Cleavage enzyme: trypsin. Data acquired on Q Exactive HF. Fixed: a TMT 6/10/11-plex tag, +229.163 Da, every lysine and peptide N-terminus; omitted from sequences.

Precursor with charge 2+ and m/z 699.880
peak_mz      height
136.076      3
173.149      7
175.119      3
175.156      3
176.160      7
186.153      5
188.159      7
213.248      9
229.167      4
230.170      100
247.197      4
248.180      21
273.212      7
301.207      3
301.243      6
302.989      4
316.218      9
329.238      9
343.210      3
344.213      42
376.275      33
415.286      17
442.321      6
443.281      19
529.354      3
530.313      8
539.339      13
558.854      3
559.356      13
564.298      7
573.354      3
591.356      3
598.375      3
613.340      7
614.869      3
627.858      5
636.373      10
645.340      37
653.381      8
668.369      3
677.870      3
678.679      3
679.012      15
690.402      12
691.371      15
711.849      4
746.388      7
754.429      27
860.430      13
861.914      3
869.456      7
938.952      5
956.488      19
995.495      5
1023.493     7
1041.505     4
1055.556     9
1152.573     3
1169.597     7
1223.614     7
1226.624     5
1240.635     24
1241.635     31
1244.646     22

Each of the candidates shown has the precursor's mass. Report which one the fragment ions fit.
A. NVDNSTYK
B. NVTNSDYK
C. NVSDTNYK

C

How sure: secure
Ion assignments: 136.076 (imm. Y); 230.170 (whole tag); 316.218 (a1); 344.213 (b1); 376.275 (y1); 415.286 (a2); 443.281 (b2); 530.313 (b3); 539.339 (y2); 645.340 (b4); 653.381 (y3); 691.371 (parent-17^2); 746.388 (b5); 754.429 (y4); 860.430 (b6); 869.456 (y5); 956.488 (y6); 995.495 (a7); 1023.493 (b7); 1055.556 (y7)